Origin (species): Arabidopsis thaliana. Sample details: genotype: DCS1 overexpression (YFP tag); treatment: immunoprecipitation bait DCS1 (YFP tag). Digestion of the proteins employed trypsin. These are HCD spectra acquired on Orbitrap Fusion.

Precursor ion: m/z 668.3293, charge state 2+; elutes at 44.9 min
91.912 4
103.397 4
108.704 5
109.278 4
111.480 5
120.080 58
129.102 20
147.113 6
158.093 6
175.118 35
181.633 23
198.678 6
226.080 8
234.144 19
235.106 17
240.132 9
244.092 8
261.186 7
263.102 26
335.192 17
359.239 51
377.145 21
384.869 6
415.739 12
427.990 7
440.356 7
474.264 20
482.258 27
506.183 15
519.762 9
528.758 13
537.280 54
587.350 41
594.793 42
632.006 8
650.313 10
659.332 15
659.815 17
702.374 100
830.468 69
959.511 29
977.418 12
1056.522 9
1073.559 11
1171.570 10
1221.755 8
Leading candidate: FDNEKDLDAIR
Probability: 0.99
Not ruled out: none
PTMs: none
Formula: C57H90N16O21
Theoretical neutral mass: 1334.6466 Da
Precursor mass error: -1.9 ppm
Matched intensity: 73%
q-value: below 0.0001
Precursor neutral mass: 1334.644 Da
Residues the ladder does not order: A9-I10
Interpreted peaks: y1 = 175.118; y3 = 359.239; y4 = 474.264; y5 = 587.350; y6 = 702.374; y7 = 830.468; y7++ = 415.739; y8 = 959.511; y9 = 1073.559; y9++ = 537.280; y10++ = 594.793; b2 = 263.102; b3 = 377.145; b4 = 506.183; b8 = 977.418; y1-NH3 = 158.093; y9-NH3 = 1056.522; a2 = 235.106; parent-NH3++ = 659.815; internal NE-H2O = 226.080; internal NE = 244.092; F immonium = 120.080